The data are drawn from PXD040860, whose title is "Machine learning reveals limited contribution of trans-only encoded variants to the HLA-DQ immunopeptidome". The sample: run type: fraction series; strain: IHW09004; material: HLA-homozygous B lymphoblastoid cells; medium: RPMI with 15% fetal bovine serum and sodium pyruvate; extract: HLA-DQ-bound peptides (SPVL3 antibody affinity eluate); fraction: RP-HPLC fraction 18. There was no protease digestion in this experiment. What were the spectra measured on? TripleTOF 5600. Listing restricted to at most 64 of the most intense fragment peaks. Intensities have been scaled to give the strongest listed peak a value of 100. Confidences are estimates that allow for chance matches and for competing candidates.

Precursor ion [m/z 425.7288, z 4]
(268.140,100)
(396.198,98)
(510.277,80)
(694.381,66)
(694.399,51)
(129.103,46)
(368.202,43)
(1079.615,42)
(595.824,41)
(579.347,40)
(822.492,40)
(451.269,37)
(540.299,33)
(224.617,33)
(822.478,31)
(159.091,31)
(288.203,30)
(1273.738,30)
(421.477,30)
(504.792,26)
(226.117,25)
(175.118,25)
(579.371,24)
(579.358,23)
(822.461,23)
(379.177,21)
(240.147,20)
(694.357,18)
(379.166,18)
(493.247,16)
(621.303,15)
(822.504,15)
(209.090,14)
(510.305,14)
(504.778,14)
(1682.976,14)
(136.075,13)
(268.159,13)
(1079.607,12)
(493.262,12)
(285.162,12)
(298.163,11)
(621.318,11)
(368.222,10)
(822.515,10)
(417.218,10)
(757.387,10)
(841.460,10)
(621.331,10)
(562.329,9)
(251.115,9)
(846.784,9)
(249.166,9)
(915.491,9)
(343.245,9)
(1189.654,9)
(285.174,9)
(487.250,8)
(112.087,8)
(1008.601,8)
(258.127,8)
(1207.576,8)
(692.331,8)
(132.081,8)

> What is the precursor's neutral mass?
Neutral mass: 1698.886 Da; formula: (m/z − 1.00728) × 4.

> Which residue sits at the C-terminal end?
That is arginine (R).

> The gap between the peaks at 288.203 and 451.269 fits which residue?
A difference of 163.066 is observed; it matches tyrosine (Y), residue mass 163.063.

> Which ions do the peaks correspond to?
ion	m/z
y(1) +R	175.118
y(2) +I	288.203
y(3) +Y	451.269
y(4) +K	579.358
y(5) +D	694.381
y(6) +K	822.478
y(7)++ +W	504.778
y(8) +A	1079.607
y(8)++	540.299
b(2) +(-17.03)-QR	268.140
b(3) +Q	396.198
b(4) +P	493.247
b(5) +Q	621.303
b(6) +A	692.331
b(10)+++	417.218
y(4)-NH3	562.329
y(9)-H2O	1189.654
y(9)-NH3++	595.824
b(2)-NH3	251.115
b(3)-NH3	379.177
a(2)	240.147
a(3)	368.202
precursor-NH3++++	421.477
internal QP	226.117
internal AW	258.127
internal RQ	285.162
internal RQPQ	510.277
R-NH3 immonium	112.087
Y immonium	136.075
W immonium	159.091

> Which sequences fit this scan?
(-17.03)-QRQPQAWKDKYIR - 99%

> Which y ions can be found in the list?
y1, y2, y3, y4, y5, y6, y7 and y8.

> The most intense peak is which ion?
The m/z 268.140 peak is b(2), meaning the first 2 residues (QR), charge 1+.